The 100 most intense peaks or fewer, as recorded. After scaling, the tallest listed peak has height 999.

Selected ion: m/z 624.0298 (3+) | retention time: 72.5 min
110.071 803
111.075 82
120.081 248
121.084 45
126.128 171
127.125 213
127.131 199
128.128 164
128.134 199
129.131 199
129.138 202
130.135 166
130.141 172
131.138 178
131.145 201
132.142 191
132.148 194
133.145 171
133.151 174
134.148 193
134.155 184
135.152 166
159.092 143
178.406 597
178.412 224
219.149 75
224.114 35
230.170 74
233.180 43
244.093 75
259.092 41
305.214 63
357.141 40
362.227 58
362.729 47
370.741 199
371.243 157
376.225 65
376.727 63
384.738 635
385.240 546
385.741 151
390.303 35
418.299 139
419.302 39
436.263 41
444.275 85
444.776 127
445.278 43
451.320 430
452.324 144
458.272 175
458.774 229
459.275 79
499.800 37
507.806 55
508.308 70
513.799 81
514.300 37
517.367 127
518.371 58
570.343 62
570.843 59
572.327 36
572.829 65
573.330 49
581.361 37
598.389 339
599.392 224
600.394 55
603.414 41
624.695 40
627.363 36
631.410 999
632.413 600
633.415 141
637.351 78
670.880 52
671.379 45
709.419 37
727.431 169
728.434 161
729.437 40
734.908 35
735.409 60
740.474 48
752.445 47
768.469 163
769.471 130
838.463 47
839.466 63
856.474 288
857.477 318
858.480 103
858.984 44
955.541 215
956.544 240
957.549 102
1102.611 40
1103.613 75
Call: (tmtpro)-LVNHFVEEFK(tmtpro)
Estimated confidence: very high, 99%
Alternatives: none found
PTMs: a TMTpro tag on the N-terminus and a TMTpro tag on K10; Formula: C76[13C]14H138N16[15N]4O22; Precursor error: +1.6 ppm; Bonds covered: 9 of 9; Protein: Heat shock 70 kDa protein 1A (HSPA1A, P0DMV8); Residues: 237-246; Neutral mass: 1869.068 Da; Stretches of unproven order: none
What each peak is: imm. H 110.071 | imm. H isotope 111.075 | imm. F 120.081 | imm. F isotope 121.084 | reporter ion 126.128 | reporter ion 127.125 | reporter ion 127.131 | reporter ion 128.128 | reporter ion 128.134 | reporter ion 129.131 | reporter ion 129.138 | reporter ion 130.135 | reporter ion 130.141 | reporter ion 131.138 | reporter ion 131.145 | reporter ion 132.142 | reporter ion 132.148 | reporter ion 133.145 | reporter ion 133.151 | reporter ion 134.148 | reporter ion 134.155 | reporter ion 135.152 | int(EE) 259.092 | cleaved tag 305.214 | b4-NH3++ 376.225 | b4-NH3++ isotope 376.727 | b4++ 384.738 | b4++ isotope 385.240 | b4++ 2nd isotope 385.741 | a1 390.303 | b1 418.299 | b1 isotope 419.302 | y1 451.320 | y1 isotope 452.324 | b5++ 458.272 | b6++ 507.806 | b6++ isotope 508.308 | b2 517.367 | b2 isotope 518.371 | b7++ 572.327 | y2-NH3 581.361 | y2 598.389 | y2 isotope 599.392 | y2 2nd isotope 600.394 | a3 603.414 | b3 631.410 | b3 isotope 632.413 | b3 2nd isotope 633.415 | y3-H2O 709.419 | y3 727.431 | y3 isotope 728.434 | y3 2nd isotope 729.437 | a4 740.474 | b4 768.469 | b4 isotope 769.471 | y4-H2O 838.463 | y4 856.474 | y5 955.541 | y5 isotope 956.544 | y5 2nd isotope 957.549 | y6 1102.611

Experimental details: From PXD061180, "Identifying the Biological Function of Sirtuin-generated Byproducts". Biological source: Homo sapiens. The sample: strain: HCT116; material: cell lysate; extract: soluble fraction after 48-58 °C heat gradient; multiplexed treatments: water control, O-acetyl-ADP-ribose, ADP-ribose, nicotinamide, NAD, AMP (1 mM each). Enzyme: trypsin. Spectra were recorded on Orbitrap Fusion Lumos using HCD fragmentation.